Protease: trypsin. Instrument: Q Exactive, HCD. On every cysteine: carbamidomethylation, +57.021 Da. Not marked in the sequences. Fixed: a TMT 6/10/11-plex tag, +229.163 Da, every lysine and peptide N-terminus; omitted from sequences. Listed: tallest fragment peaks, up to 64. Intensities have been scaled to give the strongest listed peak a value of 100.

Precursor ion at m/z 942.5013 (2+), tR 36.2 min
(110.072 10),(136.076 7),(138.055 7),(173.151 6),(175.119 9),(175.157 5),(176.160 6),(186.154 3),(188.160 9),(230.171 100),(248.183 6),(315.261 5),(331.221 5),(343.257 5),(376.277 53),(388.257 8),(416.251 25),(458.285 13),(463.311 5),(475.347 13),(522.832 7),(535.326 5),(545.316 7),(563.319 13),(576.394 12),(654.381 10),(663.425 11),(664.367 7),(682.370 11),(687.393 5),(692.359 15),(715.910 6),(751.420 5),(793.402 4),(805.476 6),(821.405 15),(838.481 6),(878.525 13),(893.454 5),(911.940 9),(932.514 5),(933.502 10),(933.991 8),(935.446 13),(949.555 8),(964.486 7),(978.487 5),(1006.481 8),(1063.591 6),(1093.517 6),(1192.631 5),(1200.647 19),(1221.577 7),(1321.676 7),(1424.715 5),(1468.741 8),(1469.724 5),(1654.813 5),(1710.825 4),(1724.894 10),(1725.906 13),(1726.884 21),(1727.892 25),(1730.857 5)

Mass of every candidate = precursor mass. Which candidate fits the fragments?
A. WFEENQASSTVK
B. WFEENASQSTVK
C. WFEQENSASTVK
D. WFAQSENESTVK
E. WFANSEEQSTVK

B: WFEENASQSTVK. b and y ions that find a matching peak: 15 for A, 18 for B, 11 for C, 10 for D and 11 for E.

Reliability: 99%
Fragment ions:
ion	m/z
intact tag	230.171
y1	376.277
a1	388.257
b1	416.251
y2	475.347
a2	535.326
b2	563.319
y3	576.394
y4	663.425
a3	664.367
b3	692.359
b4	821.405
y6	878.525
p-H2O^2	933.502
p-NH3^2	933.991
b5	935.446
y7	949.555
a6	978.487
b6	1006.481
y8	1063.591
b7	1093.517
y9	1192.631
b8	1221.577
y10	1321.676
y11	1468.741